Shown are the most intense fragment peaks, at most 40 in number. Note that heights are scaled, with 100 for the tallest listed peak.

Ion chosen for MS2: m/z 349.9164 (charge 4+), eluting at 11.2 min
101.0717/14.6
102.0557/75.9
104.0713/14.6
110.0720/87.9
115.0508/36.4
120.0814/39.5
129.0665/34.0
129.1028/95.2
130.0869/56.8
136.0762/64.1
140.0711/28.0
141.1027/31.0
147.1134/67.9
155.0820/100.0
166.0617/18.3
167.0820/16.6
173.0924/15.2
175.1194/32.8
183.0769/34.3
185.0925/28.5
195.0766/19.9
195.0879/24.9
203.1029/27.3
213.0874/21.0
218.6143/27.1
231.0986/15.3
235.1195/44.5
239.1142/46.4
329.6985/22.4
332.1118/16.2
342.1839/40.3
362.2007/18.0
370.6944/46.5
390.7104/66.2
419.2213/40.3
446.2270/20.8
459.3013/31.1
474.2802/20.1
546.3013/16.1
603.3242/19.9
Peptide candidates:
- EAETEPHEGK(gg)R (almost certain)
Modifications: a diglycine remnant of ubiquitin on K10; Chemical formula: C56H89N19O23; Monoisotopic mass: 1395.6379 Da; Precursor mass error: -1.0 ppm; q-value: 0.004; Taxon: Homo sapiens; Observed mass: 1395.636 Da; Order not shown by the fragments: E1-E5, G9-K10
Peak assignments: y1 +R at 175.1194, y3 +GK(gg) at 474.2802, y4 +E at 603.3242, y5²⁺ +H at 370.6944, y6²⁺ +P at 419.2213, b2-H2O at 183.0769, a1 at 102.0557, a2 at 173.0924, imm(H) at 110.0720

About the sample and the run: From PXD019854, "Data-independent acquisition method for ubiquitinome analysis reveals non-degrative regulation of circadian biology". This sample is of Homo sapiens origin. Experimental condition: strain: U2OS; material: cells; treatment: MG132 (proteasome inhibitor); dose: 10 µM; time: 4 h; medium: DMEM with 10% fetal bovine serum; extract: diGly (K-ε-GG) antibody enrichment; fraction: pool P2. Proteolytic enzyme: trypsin. The spectra come from Q Exactive, and fragmentation was by HCD.